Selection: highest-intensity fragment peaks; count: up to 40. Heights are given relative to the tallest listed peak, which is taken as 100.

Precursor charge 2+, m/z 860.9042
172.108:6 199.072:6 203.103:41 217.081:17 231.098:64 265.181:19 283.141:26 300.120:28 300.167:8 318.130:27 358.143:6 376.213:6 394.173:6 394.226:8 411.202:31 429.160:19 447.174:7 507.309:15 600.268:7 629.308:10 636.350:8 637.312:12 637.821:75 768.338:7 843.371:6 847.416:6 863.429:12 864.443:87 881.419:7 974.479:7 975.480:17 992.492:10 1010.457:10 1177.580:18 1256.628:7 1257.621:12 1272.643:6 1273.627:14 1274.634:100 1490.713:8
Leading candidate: TESEPGQQPMELENK[Label:2H(4)], probability 0.99
Chemical formula: C70H109[2H]4N19O29S
Calculated monoisotopic mass: 1719.7923 Da
Intensity explained: 84%
Bonds covered: 9 of 14
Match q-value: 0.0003
Protein: FAST kinase domain-containing protein 5, mitochondrial (FASTKD5, Q7L8L6)
Taxon: Homo sapiens
Neutral mass: 1719.794 Da
Residues the ladder does not order: T1-E2, G6-Q8, P9-M10, N14-K15
Interpreted peaks: 1274.634 y11 | 864.443 y7 | 637.821 y11(2+) | 231.098 b2 | 203.103 a2 | 411.202 internal-PGQQ | 300.120 b3-H2O | 318.130 b3 | 283.141 internal-PGQ | 265.181 y2 | 429.160 b4-H2O | 1177.580 y10 | 217.081 internal-ES | 975.480 y8-NH3 | 507.309 y4 | 629.308 y11-NH3(2+) | 394.226 y3 | 1490.713 y13 | 636.350 y5 | 1256.628 y11-H2O | 447.174 b4 | 600.268 internal-PMELE | 199.072 internal-ES-H2O | 847.416 y7-NH3 | 376.213 y3-H2O | 358.143 internal-PME

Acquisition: This sample is of Homo sapiens origin. Sample conditions: strain: HAP1; material: cells; dose: 5 µM; time: 4 hours; extract: diGly (ubiquitin remnant) peptide enrichment. Proteins were proteolysed with trypsin. Acquisition details: instrument Q Exactive Plus, fragmentation HCD.